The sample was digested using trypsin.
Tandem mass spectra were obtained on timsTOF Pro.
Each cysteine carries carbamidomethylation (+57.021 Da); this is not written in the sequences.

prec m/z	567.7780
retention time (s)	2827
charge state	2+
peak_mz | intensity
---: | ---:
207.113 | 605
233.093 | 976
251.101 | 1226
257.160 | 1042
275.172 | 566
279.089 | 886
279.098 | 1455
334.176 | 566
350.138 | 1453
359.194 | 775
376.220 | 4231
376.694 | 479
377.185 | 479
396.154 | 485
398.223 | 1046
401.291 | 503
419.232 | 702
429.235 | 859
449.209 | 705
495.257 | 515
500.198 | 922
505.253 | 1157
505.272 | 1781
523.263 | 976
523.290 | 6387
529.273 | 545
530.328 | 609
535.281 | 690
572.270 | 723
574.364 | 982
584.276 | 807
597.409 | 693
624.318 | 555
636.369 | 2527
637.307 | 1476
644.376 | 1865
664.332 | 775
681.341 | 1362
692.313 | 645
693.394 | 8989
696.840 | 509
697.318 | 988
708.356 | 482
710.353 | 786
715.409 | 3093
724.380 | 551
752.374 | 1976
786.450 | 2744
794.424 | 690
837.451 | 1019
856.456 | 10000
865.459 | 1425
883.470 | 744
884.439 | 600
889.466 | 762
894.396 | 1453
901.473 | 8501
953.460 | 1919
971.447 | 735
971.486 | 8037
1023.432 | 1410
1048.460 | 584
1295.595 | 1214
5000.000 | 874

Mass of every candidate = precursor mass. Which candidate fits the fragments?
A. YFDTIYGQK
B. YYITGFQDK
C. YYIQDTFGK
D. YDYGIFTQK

The answer is D, YDYGIFTQK. The number of matched b and y ions is 3 for A, 1 for B, 1 for C and 8 for D.

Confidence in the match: 0.99
Peak identities:
  275.172 y2
  376.220 y3
  523.290 y4
  636.369 y5
  693.394 y6
  856.456 y7
  971.486 y8
  279.098 b2
  257.160 y2-18
  359.194 y3-17
  251.101 a2
  334.176 int(YGI)
  377.185 int(FTQ)
  419.232 int(GIFT)